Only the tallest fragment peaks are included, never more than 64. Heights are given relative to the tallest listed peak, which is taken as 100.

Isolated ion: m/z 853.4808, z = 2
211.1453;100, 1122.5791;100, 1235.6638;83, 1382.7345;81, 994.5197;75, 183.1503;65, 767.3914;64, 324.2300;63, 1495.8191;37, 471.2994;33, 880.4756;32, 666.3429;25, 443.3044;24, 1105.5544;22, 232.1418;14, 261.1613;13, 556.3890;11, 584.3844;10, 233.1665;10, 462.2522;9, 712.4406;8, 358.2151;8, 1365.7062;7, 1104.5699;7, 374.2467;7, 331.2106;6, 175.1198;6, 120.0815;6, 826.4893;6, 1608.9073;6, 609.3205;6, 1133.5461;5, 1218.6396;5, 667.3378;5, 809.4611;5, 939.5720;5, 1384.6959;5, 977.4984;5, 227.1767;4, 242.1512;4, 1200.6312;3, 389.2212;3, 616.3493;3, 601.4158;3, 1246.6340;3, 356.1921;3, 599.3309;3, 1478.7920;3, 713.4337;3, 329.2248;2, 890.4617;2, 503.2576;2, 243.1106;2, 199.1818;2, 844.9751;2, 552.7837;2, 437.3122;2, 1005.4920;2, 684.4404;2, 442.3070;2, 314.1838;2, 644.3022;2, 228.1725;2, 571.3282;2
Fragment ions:
175.1198	y1
232.1418	y2
331.2106	y3
462.2522	y4
609.3205	y5
666.3429	y6
767.3914	y7
880.4756	y8
994.5197	y9
1122.5791	y10
1235.6638	y11
1382.7345	y12
1495.8191	y13
1608.9073	y14
211.1453	b2
324.2300	b3
471.2994	b4
584.3844	b5
712.4406	b6
826.4893	b7
939.5720	b8
314.1838	y3-NH3
977.4984	y9-NH3
1104.5699	y10-H2O
1105.5544	y10-NH3
552.7837	y10-H2O 2+
1218.6396	y11-NH3
1365.7062	y12-NH3
1478.7920	y13-NH3
809.4611	b7-NH3
183.1503	a2
443.3044	a4
556.3890	a5
844.9751	parent-NH3 2+
199.1818	int LL-CO
227.1767	int LL
233.1665	int LF-CO
242.1512	int LQ
243.1106	int QN
261.1613	int LF
356.1921	int LQN
374.2467	int LLF
389.2212	int FLQ
120.0815	immonium F
Assignment: PLLFLQNITGFMVGR, very strong, 99%
Modified residues: none
Explained intensity: 94%
Bonds covered: 14 of 14
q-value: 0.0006
Measured neutral mass: 1704.947 Da
Residues whose order the peaks leave open: none

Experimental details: The material is from Homo sapiens. The sample: material: RNA pull-down eluate; treatment: bait: biotinylated antisense HILPS RNA (control). Digestion of the proteins employed trypsin. Fragmentation was carried out by HCD, with Q Exactive as the instrument.